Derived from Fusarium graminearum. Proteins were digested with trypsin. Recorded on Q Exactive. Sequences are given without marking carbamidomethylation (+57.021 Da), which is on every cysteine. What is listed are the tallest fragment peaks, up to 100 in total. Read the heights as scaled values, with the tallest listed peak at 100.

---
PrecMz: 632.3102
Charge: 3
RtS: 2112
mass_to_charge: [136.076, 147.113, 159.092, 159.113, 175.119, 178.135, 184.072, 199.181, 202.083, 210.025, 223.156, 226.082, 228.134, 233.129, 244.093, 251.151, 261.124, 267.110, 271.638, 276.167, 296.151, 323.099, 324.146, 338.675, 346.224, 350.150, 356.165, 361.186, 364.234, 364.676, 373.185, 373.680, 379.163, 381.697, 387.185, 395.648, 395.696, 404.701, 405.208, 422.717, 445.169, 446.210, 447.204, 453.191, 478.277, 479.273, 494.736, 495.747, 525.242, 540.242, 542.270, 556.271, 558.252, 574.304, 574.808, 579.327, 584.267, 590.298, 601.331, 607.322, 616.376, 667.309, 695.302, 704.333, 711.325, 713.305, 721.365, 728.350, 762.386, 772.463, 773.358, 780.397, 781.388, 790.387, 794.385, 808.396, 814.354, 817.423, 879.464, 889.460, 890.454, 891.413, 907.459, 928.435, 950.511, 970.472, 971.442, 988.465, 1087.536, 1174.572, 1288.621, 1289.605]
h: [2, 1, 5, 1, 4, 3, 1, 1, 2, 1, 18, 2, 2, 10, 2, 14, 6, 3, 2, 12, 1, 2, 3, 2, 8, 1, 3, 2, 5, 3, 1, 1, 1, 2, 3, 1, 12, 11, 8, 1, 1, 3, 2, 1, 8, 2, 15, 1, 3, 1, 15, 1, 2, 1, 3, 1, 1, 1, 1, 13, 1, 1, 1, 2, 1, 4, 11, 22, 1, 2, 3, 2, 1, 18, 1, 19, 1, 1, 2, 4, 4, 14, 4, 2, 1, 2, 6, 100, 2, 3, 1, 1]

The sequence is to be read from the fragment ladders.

The neutral mass of the precursor (m/z 632.3102, 3+) is 1893.909 Da.

y-ion series, C-terminus onward, starting at 19.018 (water plus a proton):
y1 175.119: +156.101 = R
y2 276.167: +101.048 = T
y3 405.208: +129.041 = E
y4 542.270: +137.062 = H
y5 728.350: +186.080 = W
y6 891.413: +163.063 = Y
y7 988.465: +97.052 = P
y8 1087.536: +99.071 = V
y9 1174.572: +87.036 = S
y10 1288.621: +114.049 = N
Gap from the last y ion to MH+: 606.30 = a gap, left open

b fragments, read from the N-terminus, starting with one proton (1.007):
b2 251.151: +250.144 = maybe H + L/I; order not shown
b3 364.234: +113.083 = L/I
b4 478.277: +114.043 = N
b5 607.322: +129.045 = E
b6 721.365: +114.043 = N
b7 808.396: +87.031 = S
b8 907.459: +99.063 = V

From these steps alone: [250.144]LNENSVPYWHETR. Any L could be I.

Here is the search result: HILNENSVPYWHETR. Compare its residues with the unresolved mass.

250.144 = HI (calculated 250.143)
Calculated mass 1893.912 Da; observed 1893.909 Da.

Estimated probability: 0.99
Fragment annotation:
136.076 → immonium Y
159.092 → immonium W
175.119 → y1
184.072 → internal NS-H2O
202.083 → internal NS
223.156 → a2
226.082 → internal NE-H2O
228.134 → internal LN
233.129 → internal PY-CO
244.093 → internal NE
251.151 → b2
261.124 → internal PY
267.110 → internal HE
271.638 → y4 2+
276.167 → y2
296.151 → internal WH-CO
324.146 → internal WH
346.224 → b3-H2O
350.150 → internal YW
356.165 → y5-NH3 2+
361.186 → b6 2+
364.234 → b3
364.676 → y5 2+
395.696 → b7-H2O 2+
404.701 → b7 2+
405.208 → y3
445.169 → internal NENS
446.210 → y6 2+
447.204 → internal PYW
453.191 → internal WHE
478.277 → b4
494.736 → y7 2+
525.242 → y4-NH3
542.270 → y4
579.327 → a5
584.267 → internal PYWH
590.298 → b5-NH3
607.322 → b5
704.333 → b6-NH3
711.325 → y5-NH3
713.305 → internal PYWHE
721.365 → b6
728.350 → y5
780.397 → a7
790.387 → b7-H2O
808.396 → b7
814.354 → internal PYWHET
879.464 → a8
889.460 → b8-H2O
891.413 → y6
907.459 → b8
971.442 → y7-NH3
988.465 → y7
1087.536 → y8
1174.572 → y9
1288.621 → y10